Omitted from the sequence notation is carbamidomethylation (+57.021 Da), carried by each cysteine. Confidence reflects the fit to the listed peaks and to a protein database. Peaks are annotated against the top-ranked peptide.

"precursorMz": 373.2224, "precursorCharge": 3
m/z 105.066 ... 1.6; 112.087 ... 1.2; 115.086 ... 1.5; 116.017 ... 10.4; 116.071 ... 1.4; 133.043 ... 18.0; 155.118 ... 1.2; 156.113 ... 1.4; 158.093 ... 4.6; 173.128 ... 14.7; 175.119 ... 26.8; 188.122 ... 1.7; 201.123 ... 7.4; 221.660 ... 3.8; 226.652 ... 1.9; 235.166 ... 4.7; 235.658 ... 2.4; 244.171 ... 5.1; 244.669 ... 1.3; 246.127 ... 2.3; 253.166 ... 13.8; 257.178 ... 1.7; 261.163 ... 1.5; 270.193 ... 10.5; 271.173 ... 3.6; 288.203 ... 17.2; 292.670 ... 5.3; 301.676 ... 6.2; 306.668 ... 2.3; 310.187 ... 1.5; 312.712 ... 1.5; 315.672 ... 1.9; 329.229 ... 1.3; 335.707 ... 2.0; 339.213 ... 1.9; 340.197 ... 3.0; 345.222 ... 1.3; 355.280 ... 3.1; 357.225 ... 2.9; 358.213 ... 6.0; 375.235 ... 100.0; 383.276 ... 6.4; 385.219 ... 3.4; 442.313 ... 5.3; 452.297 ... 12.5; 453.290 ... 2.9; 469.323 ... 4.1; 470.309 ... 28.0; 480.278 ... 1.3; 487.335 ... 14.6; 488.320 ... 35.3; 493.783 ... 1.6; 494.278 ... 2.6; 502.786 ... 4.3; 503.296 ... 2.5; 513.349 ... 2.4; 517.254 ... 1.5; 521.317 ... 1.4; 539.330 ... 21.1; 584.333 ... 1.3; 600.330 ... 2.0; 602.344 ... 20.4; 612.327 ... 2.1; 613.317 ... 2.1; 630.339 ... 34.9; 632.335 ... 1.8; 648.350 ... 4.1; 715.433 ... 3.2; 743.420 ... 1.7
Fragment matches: 175.12: y1, 288.20: y2, 375.24: y3, 188.12: y3++, 488.32: y4, 648.35: y5, 502.79: y8++, 270.19: b2, 383.28: b3, 470.31: b4, 235.66: b4++, 630.34: b5, 315.67: b5++, 743.42: b6, 158.09: y1-NH3, 357.23: y3-H2O, 493.78: y8-H2O++, 494.28: y8-NH3++, 253.17: b2-NH3, 452.30: b4-H2O, 226.65: b4-H2O++, 612.33: b5-H2O, 613.32: b5-NH3, 306.67: b5-H2O++, 355.28: a3, 442.31: a4, 602.34: a5, 715.43: a6, 173.13: internal LS-CO, 201.12: internal LS, 517.25: internal RLSC, 112.09: imm R-NH3, 133.04: imm C(cam), 503.30: y8++ M+1
Suggested sequence: LRLSCLSIR (high, 99%)
PTMs: only the fixed ones
Molecular formula: C47H88N16O13S
Precursor error: +1.4 ppm
Share of listed intensity explained: 76%
Bond coverage: 8 of 8
Precursor neutral mass: 1116.645 Da
Residues the ladder does not order: none

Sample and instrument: Sample conditions: run type: standard; material: synthetic tryptic peptide pool. These are HCD spectra acquired on Orbitrap Fusion ETD. No biological sample was used; the peptides were synthesised.